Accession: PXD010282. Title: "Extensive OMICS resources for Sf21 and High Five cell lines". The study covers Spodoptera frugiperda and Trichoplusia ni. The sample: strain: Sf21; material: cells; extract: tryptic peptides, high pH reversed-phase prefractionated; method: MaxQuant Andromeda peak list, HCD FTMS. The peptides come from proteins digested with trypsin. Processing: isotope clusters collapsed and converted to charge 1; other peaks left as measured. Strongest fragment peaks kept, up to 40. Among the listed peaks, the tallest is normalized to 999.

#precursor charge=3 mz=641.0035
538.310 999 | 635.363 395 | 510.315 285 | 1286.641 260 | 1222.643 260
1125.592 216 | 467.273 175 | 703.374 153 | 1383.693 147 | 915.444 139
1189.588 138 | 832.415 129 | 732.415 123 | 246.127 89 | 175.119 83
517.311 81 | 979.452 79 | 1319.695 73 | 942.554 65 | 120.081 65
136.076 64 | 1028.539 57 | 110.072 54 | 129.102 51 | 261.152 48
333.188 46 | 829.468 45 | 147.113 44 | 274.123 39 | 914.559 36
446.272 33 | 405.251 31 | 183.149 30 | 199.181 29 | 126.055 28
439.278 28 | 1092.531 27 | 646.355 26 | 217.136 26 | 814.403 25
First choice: RAPAAAPPPLM(ox)EGEALASR (near certain)
Chemical formula: C82H137N25O26S
Monoisotopic mass: 1919.9887 Da
Precursor mass error: -0.0 ppm
Intensity explained: 85%
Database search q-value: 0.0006
Measured neutral mass: 1919.989 Da
Order taken from the database: R1-A5, A17-S18
Matched peaks:
mz,ion
175.119,y1
333.188,y3
405.251,int PPPL
439.278,a5
446.272,y4
467.273,b5
510.315,a6
517.311,y5
538.310,b6
635.363,b7
646.355,y6
703.374,y7
732.415,b8
814.403,y8-H2O
829.468,b9
832.415,y8
914.559,a10
942.554,b10
979.452,y9
1028.539,y10-CH4SO
1092.531,y10
1125.592,y11-CH4SO
1189.588,y11
1222.643,y12-CH4SO
1286.641,y12
1319.695,y13-CH4SO
1383.693,y13